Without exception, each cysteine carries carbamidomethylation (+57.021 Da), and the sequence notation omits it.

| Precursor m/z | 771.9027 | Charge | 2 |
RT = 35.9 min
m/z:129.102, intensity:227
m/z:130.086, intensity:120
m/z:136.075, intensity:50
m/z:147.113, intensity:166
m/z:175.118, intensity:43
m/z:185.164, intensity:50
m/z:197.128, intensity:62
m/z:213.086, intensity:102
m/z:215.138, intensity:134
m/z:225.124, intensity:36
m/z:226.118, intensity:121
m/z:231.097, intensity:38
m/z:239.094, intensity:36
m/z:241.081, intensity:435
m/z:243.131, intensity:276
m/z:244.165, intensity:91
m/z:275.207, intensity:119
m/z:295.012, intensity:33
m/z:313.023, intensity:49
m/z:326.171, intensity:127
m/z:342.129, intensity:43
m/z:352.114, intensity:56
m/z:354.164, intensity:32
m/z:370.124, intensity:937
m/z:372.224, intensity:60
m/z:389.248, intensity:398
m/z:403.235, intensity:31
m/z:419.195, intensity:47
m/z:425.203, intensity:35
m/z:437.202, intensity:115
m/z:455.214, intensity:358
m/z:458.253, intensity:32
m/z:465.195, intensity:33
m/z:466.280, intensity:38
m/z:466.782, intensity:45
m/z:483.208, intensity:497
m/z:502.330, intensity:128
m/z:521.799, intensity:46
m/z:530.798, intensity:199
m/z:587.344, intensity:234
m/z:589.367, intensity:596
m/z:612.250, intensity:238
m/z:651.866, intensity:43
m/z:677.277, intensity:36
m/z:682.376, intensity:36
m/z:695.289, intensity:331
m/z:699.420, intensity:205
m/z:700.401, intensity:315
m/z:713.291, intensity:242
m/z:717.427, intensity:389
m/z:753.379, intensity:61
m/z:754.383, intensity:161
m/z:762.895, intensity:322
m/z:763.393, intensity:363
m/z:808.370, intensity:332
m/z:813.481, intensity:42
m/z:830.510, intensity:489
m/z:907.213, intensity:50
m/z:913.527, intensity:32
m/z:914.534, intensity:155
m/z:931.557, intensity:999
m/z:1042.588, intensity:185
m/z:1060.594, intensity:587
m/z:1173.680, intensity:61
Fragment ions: 147.11: y1; 275.21: y2; 389.25: y3; 502.33: y4; 589.37: y5; 717.43: y6; 830.51: y7; 931.56: y8; 466.28: y8++; 1060.59: y9; 530.80: y9++; 1173.68: y10; 587.34: y10++; 651.87: y11++; 241.08: b2; 370.12: b3; 483.21: b4; 612.25: b5; 713.29: b6; 129.10: y1-H2O; 130.09: y1-NH3; 372.22: y3-NH3; 699.42: y6-H2O; 700.40: y6-NH3; 813.48: y7-NH3; 914.53: y8-NH3; 1042.59: y9-H2O; 521.80: y9-H2O++; 352.11: b3-H2O; 465.20: b4-H2O; 695.29: b6-H2O; 808.37: b7-H2O; 213.09: a2; 342.13: a3; 455.21: a4; 762.90: p-H2O++; 763.39: p-NH3++; 197.13: int. TL-H2O; 215.14: int. TL; 231.10: int. ET
Interpretation: [-17.0265]-QEELETLQSINKK
Posterior probability: 0.99
PTMs: cyclisation to pyroglutamate on the N-terminus | Formula: C66H111N17O25 | Matched intensity: 86% | Bonds covered: 11 of 12 | Observed mass: 1541.791 Da | Residues whose order the peaks leave open: Q1-E2

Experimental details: The analysed material came from Homo sapiens. The protein sample was treated with trypsin for digestion. The fragmentation method was HCD.